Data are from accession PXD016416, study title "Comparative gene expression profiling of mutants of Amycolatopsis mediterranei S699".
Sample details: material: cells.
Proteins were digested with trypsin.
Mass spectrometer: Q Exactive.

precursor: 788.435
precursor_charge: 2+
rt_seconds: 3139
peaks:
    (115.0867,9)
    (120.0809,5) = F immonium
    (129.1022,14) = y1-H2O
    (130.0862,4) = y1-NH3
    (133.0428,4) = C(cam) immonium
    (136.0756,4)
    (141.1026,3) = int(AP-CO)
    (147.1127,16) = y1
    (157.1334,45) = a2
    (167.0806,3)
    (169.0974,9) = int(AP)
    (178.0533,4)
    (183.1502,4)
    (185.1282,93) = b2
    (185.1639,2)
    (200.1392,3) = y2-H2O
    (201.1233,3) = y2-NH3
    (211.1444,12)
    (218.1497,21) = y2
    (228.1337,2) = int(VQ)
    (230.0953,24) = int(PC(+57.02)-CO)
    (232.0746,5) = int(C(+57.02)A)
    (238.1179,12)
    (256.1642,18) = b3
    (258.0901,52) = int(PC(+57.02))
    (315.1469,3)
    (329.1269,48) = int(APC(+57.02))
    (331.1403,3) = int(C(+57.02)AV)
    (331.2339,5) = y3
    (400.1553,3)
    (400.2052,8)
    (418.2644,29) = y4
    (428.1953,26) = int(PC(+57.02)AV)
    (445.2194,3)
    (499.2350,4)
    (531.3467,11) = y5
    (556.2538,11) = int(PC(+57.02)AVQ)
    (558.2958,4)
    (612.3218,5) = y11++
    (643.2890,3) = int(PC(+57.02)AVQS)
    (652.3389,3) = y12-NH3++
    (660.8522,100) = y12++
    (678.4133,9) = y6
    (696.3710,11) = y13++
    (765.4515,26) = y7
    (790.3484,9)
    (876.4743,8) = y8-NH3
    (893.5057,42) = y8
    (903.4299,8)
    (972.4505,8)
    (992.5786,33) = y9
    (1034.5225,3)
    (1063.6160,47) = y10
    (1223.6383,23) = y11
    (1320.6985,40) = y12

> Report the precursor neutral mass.
1574.855 Da, calculated as (m/z − 1.00728) × 2.

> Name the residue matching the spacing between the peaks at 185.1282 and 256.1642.
Difference 71.0360, in line with alanine (A) (residue mass 71.0371).

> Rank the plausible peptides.
ALAPC(+57.02)AVQSFISLAK
Estimated probability: 99%

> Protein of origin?
Peptidyl-prolyl cis-trans isomerase B (Cyclophilin B) (RAM_26915, A0A9R0UAP2), residues 144 to 158.

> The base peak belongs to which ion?
m/z 660.8522 = y12++; the last 12 residues (PCAVQSFISLAK), charge 2+.

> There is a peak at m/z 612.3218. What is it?
The signal at m/z 612.3218 corresponds to y11++, namely the last 11 residues (CAVQSFISLAK), charge 2+.

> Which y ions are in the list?
y1, y2, y3, y4, y5, y6, y7, y8, y9, y10, y11, y12 and y13.